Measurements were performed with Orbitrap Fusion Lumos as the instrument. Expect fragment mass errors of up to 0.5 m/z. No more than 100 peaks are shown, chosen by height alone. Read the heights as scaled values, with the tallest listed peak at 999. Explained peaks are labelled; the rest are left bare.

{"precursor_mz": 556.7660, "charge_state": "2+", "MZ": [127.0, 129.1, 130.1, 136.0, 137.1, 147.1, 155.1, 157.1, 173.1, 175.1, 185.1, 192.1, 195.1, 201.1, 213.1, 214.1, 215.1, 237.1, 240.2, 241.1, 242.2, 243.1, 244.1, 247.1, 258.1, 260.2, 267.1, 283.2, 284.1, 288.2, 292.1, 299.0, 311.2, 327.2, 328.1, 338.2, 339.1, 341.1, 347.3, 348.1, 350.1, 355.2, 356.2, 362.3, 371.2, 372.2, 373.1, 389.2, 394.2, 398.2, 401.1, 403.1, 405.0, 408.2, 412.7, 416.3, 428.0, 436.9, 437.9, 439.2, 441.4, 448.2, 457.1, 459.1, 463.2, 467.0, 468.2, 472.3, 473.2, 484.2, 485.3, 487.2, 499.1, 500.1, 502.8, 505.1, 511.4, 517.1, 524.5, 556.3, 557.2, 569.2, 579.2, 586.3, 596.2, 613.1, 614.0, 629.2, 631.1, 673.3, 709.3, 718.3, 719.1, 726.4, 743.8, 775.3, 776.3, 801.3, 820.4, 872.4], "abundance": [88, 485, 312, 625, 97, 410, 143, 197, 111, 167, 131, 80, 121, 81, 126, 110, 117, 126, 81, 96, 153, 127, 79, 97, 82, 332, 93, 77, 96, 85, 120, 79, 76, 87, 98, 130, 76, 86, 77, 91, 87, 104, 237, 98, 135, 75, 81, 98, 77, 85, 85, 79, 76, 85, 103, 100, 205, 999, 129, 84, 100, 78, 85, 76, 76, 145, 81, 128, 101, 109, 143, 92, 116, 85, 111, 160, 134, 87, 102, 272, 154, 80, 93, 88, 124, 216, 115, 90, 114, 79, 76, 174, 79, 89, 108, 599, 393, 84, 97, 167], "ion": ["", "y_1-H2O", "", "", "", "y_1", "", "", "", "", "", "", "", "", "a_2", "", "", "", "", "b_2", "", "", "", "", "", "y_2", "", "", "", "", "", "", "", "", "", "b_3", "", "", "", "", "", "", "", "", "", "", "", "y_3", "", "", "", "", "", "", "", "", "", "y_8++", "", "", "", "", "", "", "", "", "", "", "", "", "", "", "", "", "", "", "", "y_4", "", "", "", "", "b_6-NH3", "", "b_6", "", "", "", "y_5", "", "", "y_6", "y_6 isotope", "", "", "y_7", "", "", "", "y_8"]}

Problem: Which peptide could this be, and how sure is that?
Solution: (-nh3)-QEPGSNQEIK
Posterior probability: 0.99

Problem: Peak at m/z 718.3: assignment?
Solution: m/z 718.3: y_6, the last 6 residues (SNQEIK), charge 1+.

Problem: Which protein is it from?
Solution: Phospholipid hydroperoxide glutathione peroxidase GPX4 (Gpx4, O70325), residues 108 to 117.